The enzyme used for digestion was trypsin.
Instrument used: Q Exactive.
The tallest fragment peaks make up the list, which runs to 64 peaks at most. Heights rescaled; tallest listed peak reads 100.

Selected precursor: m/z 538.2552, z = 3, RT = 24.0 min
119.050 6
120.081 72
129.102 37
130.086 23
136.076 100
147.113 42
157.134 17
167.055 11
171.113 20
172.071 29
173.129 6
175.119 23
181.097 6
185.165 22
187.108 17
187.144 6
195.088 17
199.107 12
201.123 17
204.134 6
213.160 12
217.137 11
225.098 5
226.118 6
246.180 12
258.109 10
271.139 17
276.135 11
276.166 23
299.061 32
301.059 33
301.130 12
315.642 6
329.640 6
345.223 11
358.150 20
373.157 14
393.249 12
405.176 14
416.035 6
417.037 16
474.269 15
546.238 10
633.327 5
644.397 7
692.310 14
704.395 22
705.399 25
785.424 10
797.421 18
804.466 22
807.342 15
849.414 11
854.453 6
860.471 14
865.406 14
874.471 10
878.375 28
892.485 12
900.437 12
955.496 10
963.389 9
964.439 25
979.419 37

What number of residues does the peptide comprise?
13 amino acid residues.

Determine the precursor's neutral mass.
By the relation M = (m/z − 1.00728) × 3, M is 1611.744 Da.

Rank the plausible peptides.
#1 YGHYHSAFQEFVK	0.99

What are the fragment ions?
120.081 F immonium, 129.102 y1-H2O, 130.086 y1-NH3, 136.076 Y immonium, 147.113 y1, 246.180 y2, 329.640 b5 2+, 358.150 b3, 373.157 b6 2+, 393.249 y3, 405.176 internal-FQE, 546.238 b9 2+, 633.327 y5-NH3, 797.421 y6, 955.496 y8

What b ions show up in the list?
b3, b5, b6 and b9.

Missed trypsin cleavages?
None.